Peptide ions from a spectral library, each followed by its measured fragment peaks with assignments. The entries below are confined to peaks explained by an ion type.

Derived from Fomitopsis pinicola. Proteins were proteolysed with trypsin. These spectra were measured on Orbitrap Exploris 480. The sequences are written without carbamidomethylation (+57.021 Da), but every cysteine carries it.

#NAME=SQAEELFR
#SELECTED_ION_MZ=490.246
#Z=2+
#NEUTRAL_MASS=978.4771
#mz, Rel. Int., assignment
120.081, 19, imm. F
175.118, 50, y1
199.072, 16, b2-17
216.098, 47, b2
435.273, 13, y3
564.312, 18, y4
693.356, 25, y5
764.392, 100, y6
Confidence: very strong

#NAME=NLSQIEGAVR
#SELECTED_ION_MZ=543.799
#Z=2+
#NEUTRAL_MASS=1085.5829
#mz, Rel. Int., assignment
175.119, 39, y1
200.139, 88, a2
228.134, 30, b2
402.244, 20, y4
531.288, 31, y5
644.371, 38, y6
772.432, 20, y7
859.463, 100, y8
Confidence: very strong